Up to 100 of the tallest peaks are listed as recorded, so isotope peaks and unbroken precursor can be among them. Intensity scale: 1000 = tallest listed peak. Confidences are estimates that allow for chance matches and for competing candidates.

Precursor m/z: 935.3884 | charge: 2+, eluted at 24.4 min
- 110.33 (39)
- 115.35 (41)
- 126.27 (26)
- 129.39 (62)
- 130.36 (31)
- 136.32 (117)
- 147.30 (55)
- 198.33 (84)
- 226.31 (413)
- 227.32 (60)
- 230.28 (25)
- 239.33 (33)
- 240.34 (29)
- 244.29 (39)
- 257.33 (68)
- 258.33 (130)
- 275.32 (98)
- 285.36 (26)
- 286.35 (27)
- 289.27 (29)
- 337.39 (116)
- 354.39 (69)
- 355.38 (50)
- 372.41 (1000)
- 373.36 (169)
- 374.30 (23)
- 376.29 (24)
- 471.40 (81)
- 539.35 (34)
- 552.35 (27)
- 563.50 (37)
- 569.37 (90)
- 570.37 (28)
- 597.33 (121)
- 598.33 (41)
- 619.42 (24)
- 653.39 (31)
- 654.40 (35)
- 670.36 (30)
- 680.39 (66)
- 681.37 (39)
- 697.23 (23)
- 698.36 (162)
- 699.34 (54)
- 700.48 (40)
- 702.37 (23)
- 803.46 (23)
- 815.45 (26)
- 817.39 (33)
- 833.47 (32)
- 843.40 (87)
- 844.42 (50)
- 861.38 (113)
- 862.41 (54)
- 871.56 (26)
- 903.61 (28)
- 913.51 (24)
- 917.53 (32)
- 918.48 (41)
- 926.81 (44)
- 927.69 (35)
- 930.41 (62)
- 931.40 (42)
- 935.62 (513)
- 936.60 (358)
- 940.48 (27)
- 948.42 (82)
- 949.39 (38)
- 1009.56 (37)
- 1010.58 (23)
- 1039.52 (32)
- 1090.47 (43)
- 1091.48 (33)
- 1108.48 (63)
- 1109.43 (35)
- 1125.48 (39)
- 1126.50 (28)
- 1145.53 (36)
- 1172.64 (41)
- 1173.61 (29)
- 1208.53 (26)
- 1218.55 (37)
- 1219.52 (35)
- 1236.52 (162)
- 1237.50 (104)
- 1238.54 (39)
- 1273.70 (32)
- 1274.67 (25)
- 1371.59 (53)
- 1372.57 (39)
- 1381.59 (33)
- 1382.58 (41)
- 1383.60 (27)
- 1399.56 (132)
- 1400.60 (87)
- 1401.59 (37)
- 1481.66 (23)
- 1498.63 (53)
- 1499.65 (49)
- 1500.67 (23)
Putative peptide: DNDDHTYSC(cam)QYVPQK - 0.99
Molecular formula: C78H112N22O30S | Precursor mass error: -0.7 ppm | Explained intensity: 56% | Bonds covered: 11 of 14 | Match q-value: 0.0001 | Order not shown by the fragments: D1-N2, D3-H5
Peak annotations: immonium Y at 136.32, y1 at 147.30, b2 at 230.28, y2-H2O at 257.33, y2-NH3 at 258.33, y2 at 275.32, y3-H2O at 354.39, y3 at 372.41, y3 isotope at 373.36, y4 at 471.40, a5 at 569.37, b5 at 597.33, b5 isotope at 598.33, a6 at 670.36, b6-H2O at 680.39, b6 at 698.36, b6 isotope at 699.34, b7-H2O at 843.40, b7 at 861.38, b7 isotope at 862.41, b8-H2O at 930.41, b8 at 948.42, b8 isotope at 949.39, y8 at 1009.56, y8 isotope at 1010.58, b9-H2O at 1090.47, b9 at 1108.48, b9 isotope at 1109.43, y9 at 1172.64, y9 isotope at 1173.61, a10 at 1208.53, b10-H2O at 1218.55, b10 at 1236.52, b10 isotope at 1237.50, y10 at 1273.70, y10 isotope at 1274.67, a11 at 1371.59, b11-H2O at 1381.59, b11-NH3 at 1382.58, b11-NH3 isotope at 1383.60, b11 at 1399.56, b11 isotope at 1400.60, b12-NH3 at 1481.66, b12 at 1498.63, b12 isotope at 1499.65

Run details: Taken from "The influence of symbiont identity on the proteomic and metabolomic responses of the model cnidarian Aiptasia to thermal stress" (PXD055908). The sample was obtained from Exaiptasia diaphana. Host fraction separated from symbionts by centrifugation, freeze-dried; proteins from metabolite-extraction pellet by filter-aided prep (SDC, reduction, alkylation, trypsin), C18 desalting; nanoLC C18 gradient, Orbitrap Fusion Lumos DDA top-20 HCD, ion-trap MS2. Conditions of this sample: material: host tissue fraction (symbionts removed). Proteolysis: trypsin. Peptides were fragmented with HCD and the spectra were recorded on Orbitrap Fusion Lumos. Low-resolution MS/MS; allow 0.5 m/z on fragment masses.